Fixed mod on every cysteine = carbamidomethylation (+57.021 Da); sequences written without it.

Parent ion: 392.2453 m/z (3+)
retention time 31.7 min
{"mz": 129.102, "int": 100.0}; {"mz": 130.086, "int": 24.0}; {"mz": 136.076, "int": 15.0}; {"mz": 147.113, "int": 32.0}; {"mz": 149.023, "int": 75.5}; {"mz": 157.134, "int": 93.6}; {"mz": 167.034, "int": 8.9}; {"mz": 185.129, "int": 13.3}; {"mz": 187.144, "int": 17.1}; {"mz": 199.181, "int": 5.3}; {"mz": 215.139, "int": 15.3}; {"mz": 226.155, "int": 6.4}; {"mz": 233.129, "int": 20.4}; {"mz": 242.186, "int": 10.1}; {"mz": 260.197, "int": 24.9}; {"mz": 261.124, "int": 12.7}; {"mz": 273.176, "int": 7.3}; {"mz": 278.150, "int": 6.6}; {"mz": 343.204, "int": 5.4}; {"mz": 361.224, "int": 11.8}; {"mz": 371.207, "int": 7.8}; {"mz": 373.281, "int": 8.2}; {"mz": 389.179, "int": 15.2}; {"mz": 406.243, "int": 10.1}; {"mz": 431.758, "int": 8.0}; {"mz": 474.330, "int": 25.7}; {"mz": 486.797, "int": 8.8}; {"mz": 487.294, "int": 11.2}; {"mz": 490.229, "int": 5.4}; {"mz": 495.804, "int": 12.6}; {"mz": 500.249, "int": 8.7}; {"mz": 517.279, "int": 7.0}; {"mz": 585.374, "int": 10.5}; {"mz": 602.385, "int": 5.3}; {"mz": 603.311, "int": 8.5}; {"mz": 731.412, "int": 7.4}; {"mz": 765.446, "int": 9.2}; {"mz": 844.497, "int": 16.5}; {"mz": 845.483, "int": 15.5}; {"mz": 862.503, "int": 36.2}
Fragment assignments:
y1-18	129.102
y1-17	130.086
Imm-Y	136.076
y1	147.113
a2	157.134
b2	185.129
y3(2+)	187.144
int TL	215.139
int KP	226.155
int PY-28	233.129
y2-18	242.186
y2	260.197
int PY	261.124
y3	373.281
int PYQ	389.179
y7(2+)	431.758
y4	474.330
y8-18(2+)	486.797
y8-17(2+)	487.294
int PYQT	490.229
y8(2+)	495.804
int KPYQ	517.279
y5	602.385
int PYQTL	603.311
y6	765.446
y7-18	844.497
y7-17	845.483
y7	862.503
Call: AIKPYQTLIK
Match confidence: 99%
Elemental formula: C56H95N13O14
Monoisotopic mass: 1173.7121 Da
Precursor error: +1.6 ppm
Protein: Lysozyme g-like protein 2 (LYG2, Q86SG7)
Protein positions: 76-85
Residues the ladder does not order: A1-I2

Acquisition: The sample is from Homo sapiens. Cleaved with trypsin. MS2 fragmentation method: HCD.